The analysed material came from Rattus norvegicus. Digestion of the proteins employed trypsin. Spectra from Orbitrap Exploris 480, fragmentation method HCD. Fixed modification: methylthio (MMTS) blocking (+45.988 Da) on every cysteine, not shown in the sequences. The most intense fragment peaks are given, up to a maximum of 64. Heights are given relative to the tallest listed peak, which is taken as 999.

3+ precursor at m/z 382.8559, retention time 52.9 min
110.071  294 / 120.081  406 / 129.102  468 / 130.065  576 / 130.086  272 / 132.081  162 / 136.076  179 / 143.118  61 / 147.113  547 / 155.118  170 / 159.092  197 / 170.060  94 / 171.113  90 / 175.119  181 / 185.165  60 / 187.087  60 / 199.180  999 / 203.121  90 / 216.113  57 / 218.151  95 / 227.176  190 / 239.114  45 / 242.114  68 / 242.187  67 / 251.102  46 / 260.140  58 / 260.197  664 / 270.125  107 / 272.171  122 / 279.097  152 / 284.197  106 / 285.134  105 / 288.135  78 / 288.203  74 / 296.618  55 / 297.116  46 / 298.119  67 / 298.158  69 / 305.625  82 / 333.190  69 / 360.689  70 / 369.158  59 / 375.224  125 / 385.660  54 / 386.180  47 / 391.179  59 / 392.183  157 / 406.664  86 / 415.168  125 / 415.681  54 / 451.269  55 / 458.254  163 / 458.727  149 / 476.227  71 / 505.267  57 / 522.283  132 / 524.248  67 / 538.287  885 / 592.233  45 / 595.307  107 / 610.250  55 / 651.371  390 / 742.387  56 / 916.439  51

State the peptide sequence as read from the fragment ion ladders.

Precursor neutral mass is 1145.546 Da (m/z 382.8559, charge state 3+).

Stepping through the y ions from the C-terminus, beginning from water plus a proton (19.018):
y1 175.119: +156.101 = R
y2 272.171: +97.052 = P
y3 458.254: +186.083 = W
y4 595.307: +137.053 = H
y5 742.387: +147.080 = F
y7 916.439: +174.052 = possibly S + S
The whole peptide (MH+) lies 230.11 above the last y ion, matching a gap (could be M + V, in either order)

Result: (230.11 Da)(174.052 Da)FHWPR, incomplete where a mass is shown.

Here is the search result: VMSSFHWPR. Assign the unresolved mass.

- VM: calculated 230.109, observed 230.11
- SS: calculated 174.064, observed 174.052
The peptide's calculated mass is 1145.544 Da.

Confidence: confident
Peak labels: 110.071 is immonium H, 120.081 is immonium F, 159.092 is immonium W, 175.119 is y1, 203.121 is a2, 272.171 is y2, 298.158 is y4++, 458.254 is y3, 458.727 is y7++, 524.248 is y8++, 595.307 is y4, 742.387 is y5, 916.439 is y7